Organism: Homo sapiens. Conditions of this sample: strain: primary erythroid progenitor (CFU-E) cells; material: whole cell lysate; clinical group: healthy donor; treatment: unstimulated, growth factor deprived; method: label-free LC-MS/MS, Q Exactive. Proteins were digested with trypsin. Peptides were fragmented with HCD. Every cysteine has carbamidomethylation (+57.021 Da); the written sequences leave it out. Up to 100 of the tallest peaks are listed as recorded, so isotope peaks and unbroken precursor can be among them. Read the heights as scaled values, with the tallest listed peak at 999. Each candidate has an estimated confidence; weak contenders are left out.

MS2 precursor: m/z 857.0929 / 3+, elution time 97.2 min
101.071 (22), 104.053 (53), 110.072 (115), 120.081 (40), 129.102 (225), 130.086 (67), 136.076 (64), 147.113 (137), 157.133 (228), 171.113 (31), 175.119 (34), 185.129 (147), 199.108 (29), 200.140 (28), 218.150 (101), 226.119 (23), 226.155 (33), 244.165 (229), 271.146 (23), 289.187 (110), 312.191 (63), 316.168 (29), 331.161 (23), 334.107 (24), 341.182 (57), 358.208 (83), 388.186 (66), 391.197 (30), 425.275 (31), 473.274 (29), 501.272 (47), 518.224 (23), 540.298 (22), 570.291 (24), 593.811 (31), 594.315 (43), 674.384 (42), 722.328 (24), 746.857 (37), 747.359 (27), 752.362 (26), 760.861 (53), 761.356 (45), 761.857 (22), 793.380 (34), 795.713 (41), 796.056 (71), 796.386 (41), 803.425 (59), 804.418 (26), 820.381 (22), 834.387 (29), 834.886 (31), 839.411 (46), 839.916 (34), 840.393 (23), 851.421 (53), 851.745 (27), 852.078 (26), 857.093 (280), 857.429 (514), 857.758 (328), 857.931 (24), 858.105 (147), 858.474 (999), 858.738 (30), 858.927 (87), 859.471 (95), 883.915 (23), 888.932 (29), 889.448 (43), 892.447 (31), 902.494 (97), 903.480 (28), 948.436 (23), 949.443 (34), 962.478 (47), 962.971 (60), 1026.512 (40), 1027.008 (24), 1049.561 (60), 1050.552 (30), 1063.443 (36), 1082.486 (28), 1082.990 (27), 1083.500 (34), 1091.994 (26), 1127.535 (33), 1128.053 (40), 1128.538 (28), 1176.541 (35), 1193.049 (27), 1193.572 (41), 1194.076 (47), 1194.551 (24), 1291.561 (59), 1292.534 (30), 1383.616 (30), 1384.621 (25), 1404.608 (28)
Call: AIMSDKFVTSTSDHFVEGQTVAAK
Confidence: 0.99
Runners-up: n/a
PTMs: none; Precursor error: +1.5 ppm; Explained intensity: 56%; Bond coverage: 14 of 23; From protein: Protein RRP5 homolog (PDCD11, Q14690); Order not fixed by the main ion series: A1-I2, S4-D5, T9-D13, G18-V21
Fragment ions:
101.071	Q immonium
104.053	M immonium
110.072	H immonium
120.081	F immonium
129.102	y1-H2O
130.086	y1-NH3
147.113	y1
157.133	a2
171.113	int VA
185.129	b2
200.140	y2-H2O
218.150	y2
289.187	y3
316.168	b3
331.161	int SDK
334.107	int MSD
388.186	b7-H2O 2+
391.197	int DKF
518.224	b5
593.811	y11 2+
594.315	y11 2+ 13C
674.384	y7
760.861	b14 2+
761.356	b14 2+ 13C
761.857	b14 2+ 13C2
793.380	b7
795.713	y22 3+
803.425	y8
834.387	b15 2+
834.886	b15 2+ 13C
839.411	y16 2+
839.916	y16 2+ 13C
851.421	p-NH3 3+
857.093	p 3+
857.429	p 3+ 13C
857.758	p 3+ 13C2
883.915	b16 2+
888.932	y17 2+
892.447	b8
902.494	y9
948.436	b17 2+
962.478	y18 2+
962.971	y18 2+ 13C
1026.512	y19 2+
1027.008	y19 2+ 13C
1049.561	y10
1082.486	b20-H2O 2+
1082.990	b20-H2O 2+ 13C
1083.500	b20-H2O 2+ 13C2
1127.535	y21 2+
1176.541	b22 2+
1193.049	y22 2+
1383.616	b13
1384.621	b13 13C